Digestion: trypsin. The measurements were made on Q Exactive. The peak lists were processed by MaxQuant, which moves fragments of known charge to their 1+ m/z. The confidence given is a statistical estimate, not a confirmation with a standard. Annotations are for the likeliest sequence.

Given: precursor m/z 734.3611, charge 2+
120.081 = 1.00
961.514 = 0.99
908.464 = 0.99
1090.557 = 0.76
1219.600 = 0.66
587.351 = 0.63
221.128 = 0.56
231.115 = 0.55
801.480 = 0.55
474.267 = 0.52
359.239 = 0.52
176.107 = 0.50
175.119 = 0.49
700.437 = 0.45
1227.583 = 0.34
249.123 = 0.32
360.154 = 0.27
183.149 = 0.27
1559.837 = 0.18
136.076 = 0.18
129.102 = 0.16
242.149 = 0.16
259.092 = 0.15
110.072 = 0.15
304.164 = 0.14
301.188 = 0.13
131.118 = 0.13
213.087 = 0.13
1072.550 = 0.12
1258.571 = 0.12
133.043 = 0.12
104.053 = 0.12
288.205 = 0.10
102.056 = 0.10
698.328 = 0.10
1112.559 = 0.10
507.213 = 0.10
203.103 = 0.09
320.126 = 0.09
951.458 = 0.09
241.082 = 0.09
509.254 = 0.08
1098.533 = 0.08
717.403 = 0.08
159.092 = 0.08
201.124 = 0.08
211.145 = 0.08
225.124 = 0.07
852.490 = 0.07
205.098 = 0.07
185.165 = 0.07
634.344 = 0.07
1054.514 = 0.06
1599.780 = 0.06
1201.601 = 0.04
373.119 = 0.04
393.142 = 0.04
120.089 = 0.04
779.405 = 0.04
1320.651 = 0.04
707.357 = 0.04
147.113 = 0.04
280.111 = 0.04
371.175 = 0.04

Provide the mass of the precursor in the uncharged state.
Applying (m/z − 1.00728) × 2 yields 1466.708 Da.

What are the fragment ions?
y1 175.119; y2 288.205; y3 359.239; y4 474.267; y5 587.351; y6 700.437; y7 801.480; y8 961.514; y9 1090.557; y10 1219.600; y11 1320.651; b2 249.123; b4 507.213; y9-18 1072.550; b2-18 231.115; b3-18 360.154; a2 221.128; int. EE-18 241.082; int. EE 259.092; imm(E) 102.056; imm(F) 120.081; imm(C(cam)) 133.043

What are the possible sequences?
1. FTEEC[Carbamidomethyl]TLLDALR	99%

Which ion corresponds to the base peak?
m/z 120.081 corresponds to imm(F), i.e. the immonium ion of phenylalanine.

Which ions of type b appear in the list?
b2 and b4.